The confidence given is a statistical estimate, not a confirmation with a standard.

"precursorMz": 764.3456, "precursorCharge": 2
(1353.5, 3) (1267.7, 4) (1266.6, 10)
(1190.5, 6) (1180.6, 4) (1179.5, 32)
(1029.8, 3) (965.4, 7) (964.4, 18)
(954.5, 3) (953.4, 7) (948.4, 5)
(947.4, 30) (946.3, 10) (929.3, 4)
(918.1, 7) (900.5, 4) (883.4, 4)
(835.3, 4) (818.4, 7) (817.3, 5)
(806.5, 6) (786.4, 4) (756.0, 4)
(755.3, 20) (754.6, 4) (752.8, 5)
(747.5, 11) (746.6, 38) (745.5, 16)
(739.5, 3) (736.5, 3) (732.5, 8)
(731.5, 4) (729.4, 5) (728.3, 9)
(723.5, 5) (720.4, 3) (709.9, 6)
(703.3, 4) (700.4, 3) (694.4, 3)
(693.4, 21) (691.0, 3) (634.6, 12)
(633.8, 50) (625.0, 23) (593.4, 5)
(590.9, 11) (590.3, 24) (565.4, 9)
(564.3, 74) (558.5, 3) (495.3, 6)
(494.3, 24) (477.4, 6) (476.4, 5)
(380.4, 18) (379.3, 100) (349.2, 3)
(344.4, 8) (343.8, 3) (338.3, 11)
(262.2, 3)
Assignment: FNSPEM(+15.99)LEPEYR
Conf.: very high
Chemical formula: C67H98N16O23S
Monoisotopic mass: 1526.6711 Da
Matched intensity: 53%
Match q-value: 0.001
Taxon: Magallana gigas
Measured neutral mass: 1526.677 Da
Fragment assignments: b2 262.2; y2 338.3; b3 349.2; y7^2 477.4; y4 564.3; y4+i 565.4; y9^2 590.3; y10-18^2 625.0; y10^2 633.8; y11^2 691.0; y5 693.4; p-18^2 755.3; y6 806.5; b7-18 817.3; b7-17 818.4; b7 835.3; b8-18 946.3; b8-17 947.4; b8-17+i 948.4; y7 953.4; y7+i 954.5; b8 964.4; b8+i 965.4; y9 1179.5; y9+i 1180.6; b10 1190.5; y10 1266.6; y10+i 1267.7; b11 1353.5

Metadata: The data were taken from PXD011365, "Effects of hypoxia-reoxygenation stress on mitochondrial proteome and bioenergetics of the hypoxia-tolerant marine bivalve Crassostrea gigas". The sample under study is from Magallana gigas. Gill mitochondria isolated; total proteins separated by 1D PAGE and in-gel trypsin digested (LTQ Orbitrap Classic), or phosphoproteins enriched with Pro-Q Diamond, short 1D PAGE cleanup, in-gel digestion, StageTips; C18 nanoLC, data-dependent CID MS/MS on LTQ Orbitrap Velos. Experimental condition: material: gill mitochondria. Proteins were subjected to digestion with trypsin. Peptide fragmentation: CID. The fragment scans are low resolution (about ±0.5 m/z).